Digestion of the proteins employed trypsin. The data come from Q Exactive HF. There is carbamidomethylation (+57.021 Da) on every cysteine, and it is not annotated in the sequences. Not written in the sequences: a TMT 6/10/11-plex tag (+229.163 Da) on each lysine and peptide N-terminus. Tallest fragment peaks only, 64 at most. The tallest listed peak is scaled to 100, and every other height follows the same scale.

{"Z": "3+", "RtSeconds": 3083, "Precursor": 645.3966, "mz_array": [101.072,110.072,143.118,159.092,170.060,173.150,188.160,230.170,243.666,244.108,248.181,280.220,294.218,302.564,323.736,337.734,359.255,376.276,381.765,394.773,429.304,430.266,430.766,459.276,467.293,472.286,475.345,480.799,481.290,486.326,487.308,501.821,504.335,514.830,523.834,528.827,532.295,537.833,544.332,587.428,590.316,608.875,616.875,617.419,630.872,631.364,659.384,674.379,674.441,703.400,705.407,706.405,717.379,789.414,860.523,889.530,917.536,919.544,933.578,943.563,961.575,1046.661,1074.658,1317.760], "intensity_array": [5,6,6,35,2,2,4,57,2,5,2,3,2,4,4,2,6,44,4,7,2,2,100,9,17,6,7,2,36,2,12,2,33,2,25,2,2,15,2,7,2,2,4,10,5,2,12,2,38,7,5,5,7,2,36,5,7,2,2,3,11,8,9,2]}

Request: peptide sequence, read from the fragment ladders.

The precursor at m/z 645.3966, charge 3+, has a neutral mass of 1933.168 Da.

y series, reading in from the C-terminus, initial value water plus a proton (19.018):
y1 376.276: +357.258 = K(+229.16)
y2 504.335: +128.059 = Q
y3 617.419: +113.084 = L/I
y4 674.441: +57.022 = G
Mass difference, last y ion to MH+: 1259.73 = an unassigned stretch

b ions: N-terminus first, starting mass one proton (1.007):
b1 587.428: +586.421 = K(+229.16) with the terminal +229.16
b ion 860.523: +273.095 = tentatively C(+57.02) + L/I, or S + W, order unknown
b ion 961.575: +101.052 = T
b ion 1074.658: +113.083 = L/I
b ion 1317.760: +243.102 = tentatively D + Q, or E + N, or G + W, order unknown
End of the b ladder to MH+ - H2O: 598.40 = an unassigned stretch

The complement of y 674.441 lies 186.08 from b 1074.658: W

So far the sequence reads K[273.095]TLWGLQK, with masses in place of the unread parts. L is written for L/I.

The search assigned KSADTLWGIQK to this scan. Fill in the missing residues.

Gap 273.095 -> SAD (273.096)
Its calculated mass is 1933.161 Da, and the precursor gives 1933.168.

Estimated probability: 0.99
What each peak is:
376.276  y1+
504.335  y2+
617.419  y3+
674.441  y4+
487.308  y6++
674.379  y10++
587.428  b1+
294.218  b1++
337.734  b2++
860.523  b4+
430.766  b4++
961.575  b5+
481.290  b5++
1074.658  b6+
537.833  b6++
630.872  b7++
1317.760  b8+
659.384  b8++
486.326  y2-H2O+
943.563  b5-H2O+
472.286  b5-H2O++
528.827  b6-H2O++
933.578  a5+
1046.661  a6+
244.108  internal WG
101.072  imm Q
159.092  imm W
230.170  tag ion